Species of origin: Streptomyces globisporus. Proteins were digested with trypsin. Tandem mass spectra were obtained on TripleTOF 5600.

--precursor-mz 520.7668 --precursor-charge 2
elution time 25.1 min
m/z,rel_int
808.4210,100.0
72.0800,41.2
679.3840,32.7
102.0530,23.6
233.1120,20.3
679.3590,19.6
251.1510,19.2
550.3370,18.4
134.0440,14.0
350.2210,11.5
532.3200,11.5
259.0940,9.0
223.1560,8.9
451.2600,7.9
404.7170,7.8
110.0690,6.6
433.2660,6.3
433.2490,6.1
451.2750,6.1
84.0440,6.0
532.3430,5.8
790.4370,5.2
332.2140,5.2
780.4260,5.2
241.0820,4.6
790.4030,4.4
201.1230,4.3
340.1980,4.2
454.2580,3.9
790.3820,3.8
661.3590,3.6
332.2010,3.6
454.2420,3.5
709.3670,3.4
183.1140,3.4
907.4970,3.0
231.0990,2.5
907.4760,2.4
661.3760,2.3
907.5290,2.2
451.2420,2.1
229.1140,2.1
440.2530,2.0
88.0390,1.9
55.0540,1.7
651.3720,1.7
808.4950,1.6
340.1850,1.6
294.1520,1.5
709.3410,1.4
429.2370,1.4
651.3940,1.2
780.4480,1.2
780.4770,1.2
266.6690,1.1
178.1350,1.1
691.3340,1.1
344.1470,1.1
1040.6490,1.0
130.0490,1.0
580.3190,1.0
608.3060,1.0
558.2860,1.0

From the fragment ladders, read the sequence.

Converting the precursor at m/z 520.7668 (2+) to neutral mass gives 1039.519 Da.

For the y series, read from the C-terminus and start from water plus a proton (19.018):
y1 134.0440: +115.0262 = D
y2 233.1120: +99.0680 = V
y(n) 790.3820: +557.2700 = a gap, left open
Beyond the last y ion, up to the whole peptide (MH+): 250.14 = a gap that could be H + L/I

b series | from N-terminus | start H+ (1.007):
b2 251.1510: +250.1437 = a gap that could be H + L/I
b3 350.2210: +99.0700 = V
b4 451.2600: +101.0390 = T
b5 550.3370: +99.0770 = V
b6 679.3840: +129.0470 = E
b7 808.4210: +129.0370 = E
b8 907.4970: +99.0760 = V
Subtracting water and the last b ion from MH+: 115.02 = D

Result: {250.1437}VTVEEVD, incomplete where a mass is shown.

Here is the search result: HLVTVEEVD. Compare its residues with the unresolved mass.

HL weighs 250.143, for the gap of 250.1437.
Its calculated mass is 1039.519 Da, and the precursor gives 1039.519.

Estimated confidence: 99%
Fragment matches: 72.0800 [Imm-V], 84.0440 [Imm-E-H2O], 88.0390 [Imm-D], 110.0690 [Imm-H], 134.0440 [y1], 183.1140 [int(VT-H2O)], 201.1230 [int(VT)], 223.1560 [a2], 231.0990 [int(EE-CO)], 233.1120 [y2], 241.0820 [int(EE-H2O)], 251.1510 [b2], 259.0940 [int(EE)], 266.6690 [b5-H2O++], 332.2140 [b3-H2O], 340.1980 [b6++], 344.1470 [y3-H2O], 350.2210 [b3], 404.7170 [b7++], 429.2370 [int(VTVE)], 433.2490 [b4-H2O], 451.2600 [b4], 454.2420 [b8++], 532.3200 [b5-H2O], 550.3370 [b5], 661.3590 [b6-H2O], 679.3840 [b6], 780.4260 [a7], 790.3820 [y7], 790.4030 [b7-H2O], 808.4210 [b7], 907.4970 [b8]